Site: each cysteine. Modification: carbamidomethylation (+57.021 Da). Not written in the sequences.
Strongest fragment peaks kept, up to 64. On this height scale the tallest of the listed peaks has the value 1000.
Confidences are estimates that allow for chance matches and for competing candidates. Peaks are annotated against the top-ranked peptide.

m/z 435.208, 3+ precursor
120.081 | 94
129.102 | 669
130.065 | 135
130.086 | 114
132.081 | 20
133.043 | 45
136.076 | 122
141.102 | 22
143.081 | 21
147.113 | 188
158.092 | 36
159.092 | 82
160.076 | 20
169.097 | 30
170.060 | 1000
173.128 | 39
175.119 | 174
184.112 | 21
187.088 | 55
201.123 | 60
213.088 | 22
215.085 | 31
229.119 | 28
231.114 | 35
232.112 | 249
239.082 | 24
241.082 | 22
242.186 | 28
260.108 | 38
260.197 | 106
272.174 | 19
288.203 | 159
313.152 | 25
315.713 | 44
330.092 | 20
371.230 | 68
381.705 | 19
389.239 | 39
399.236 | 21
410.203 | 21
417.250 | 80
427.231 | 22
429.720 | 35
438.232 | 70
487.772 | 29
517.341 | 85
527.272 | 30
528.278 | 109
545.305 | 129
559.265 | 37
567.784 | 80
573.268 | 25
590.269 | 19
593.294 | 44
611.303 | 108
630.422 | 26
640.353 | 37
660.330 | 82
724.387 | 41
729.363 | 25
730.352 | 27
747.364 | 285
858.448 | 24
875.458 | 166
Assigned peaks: no assignments
Likeliest peptide: no confident match
Observed mass: 1302.602 Da

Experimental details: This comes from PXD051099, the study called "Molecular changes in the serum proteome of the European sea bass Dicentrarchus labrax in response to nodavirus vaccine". The analysed material came from Dicentrarchus labrax. Conditions of this sample: material: blood serum. The protease used was trypsin. These spectra were measured on Orbitrap Exploris 480.